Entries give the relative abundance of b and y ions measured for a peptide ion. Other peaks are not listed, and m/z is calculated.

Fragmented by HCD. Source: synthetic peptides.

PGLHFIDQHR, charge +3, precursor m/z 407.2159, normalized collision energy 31
155.081 | 9 (b2),
156.593 | 2 (y2++),
175.119 | 44 (y1),
203.116 | 8 (b4++),
220.622 | 3 (y3++),
268.166 | 1 (b3),
276.650 | 8 (b5++),
278.135 | 2 (y4++),
312.178 | 13 (y2),
333.192 | 3 (b6++),
334.677 | 9 (y5++),
405.224 | 25 (b4),
408.212 | 100 (y6++),
440.236 | 26 (y3),
454.735 | 1 (b8++),
476.741 | 19 (y7++),
523.264 | 1 (b9++),
533.283 | 2 (y8++),
552.293 | 15 (b5),
555.263 | 37 (y4),
561.794 | 19 (y9++),
668.347 | 22 (y5),
780.404 | 1 (b7),
815.416 | 16 (y6),
952.475 | 2 (y7)

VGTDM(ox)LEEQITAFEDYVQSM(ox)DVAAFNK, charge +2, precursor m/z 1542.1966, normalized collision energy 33
261.156 | 53 (y2),
408.224 | 52 (y3),
479.261 | 80 (y4),
550.298 | 100 (y5),
649.367 | 62 (y6),
998.461 | 77 (y9),
1019.435 | 58 (b9)

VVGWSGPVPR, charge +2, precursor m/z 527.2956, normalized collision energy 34
175.119 | 4 (y1),
199.144 | 17 (b2),
256.166 | 7 (b3),
272.172 | 8 (y2),
399.716 | 1 (y7++),
442.245 | 1 (b4),
468.293 | 9 (y4),
525.314 | 18 (y5),
529.277 | 1 (b5),
612.346 | 49 (y6),
798.426 | 10 (y7),
855.447 | 100 (y8),
954.516 | 8 (y9)

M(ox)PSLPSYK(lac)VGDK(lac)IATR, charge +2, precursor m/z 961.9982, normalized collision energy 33
175.119 | 4 (y1),
245.095 | 35 (b2),
276.167 | 2 (y2),
332.127 | 12 (b3),
347.204 | 7 (y3),
445.212 | 6 (b4),
460.288 | 3 (y4),
542.264 | 1 (b5),
647.854 | 1 (y10++),
660.404 | 22 (y5),
739.896 | 10 (y12++),
775.431 | 2 (y6),
792.360 | 1 (b7),
796.438 | 1 (y13++),
832.452 | 26 (y7),
888.481 | 1 (y15++),
931.521 | 20 (y8),
992.476 | 1 (b8),
1091.544 | 1 (b9),
1131.637 | 14 (y9),
1294.700 | 8 (y10),
1381.732 | 10 (y11),
1478.785 | 100 (y12),
1591.869 | 8 (y13),
1678.901 | 5 (y14),
1775.954 | 1 (y15)

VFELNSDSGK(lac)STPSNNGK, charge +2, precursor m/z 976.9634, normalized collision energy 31
147.113 | 8 (y1),
204.134 | 9 (y2),
247.144 | 49 (b2),
318.177 | 9 (y3),
376.187 | 38 (b3),
432.220 | 12 (y4),
489.271 | 5 (b4),
519.252 | 5 (y5),
531.265 | 1 (y10++),
616.305 | 100 (y6),
690.346 | 1 (b6),
717.353 | 14 (y7),
789.374 | 1 (y15++),
804.385 | 21 (y8),
892.405 | 2 (b8),
949.426 | 1 (b9),
1004.501 | 15 (y9),
1061.522 | 13 (y10),
1148.554 | 23 (y11),
1236.574 | 1 (b11),
1263.581 | 9 (y12),
1350.613 | 9 (y13),
1464.656 | 16 (y14)

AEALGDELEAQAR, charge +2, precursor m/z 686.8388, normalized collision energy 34
175.119 | 20 (y1),
201.087 | 60 (b2),
246.156 | 5 (y2),
272.124 | 55 (b3),
374.215 | 5 (y3),
442.230 | 2 (b5),
445.252 | 17 (y4),
574.294 | 18 (y5),
686.299 | 4 (b7),
687.378 | 16 (y6),
816.421 | 22 (y7),
931.448 | 18 (y8),
988.469 | 100 (y9),
999.463 | 2 (b10),
1101.553 | 34 (y10),
1172.591 | 16 (y11)

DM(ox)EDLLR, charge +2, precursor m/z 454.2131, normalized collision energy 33
175.119 | 56 (y1),
263.070 | 15 (b2),
288.203 | 24 (y2),
392.112 | 2 (b3),
396.700 | 2 (y6++),
401.287 | 59 (y3),
507.139 | 2 (b4),
516.314 | 68 (y4),
645.357 | 100 (y5)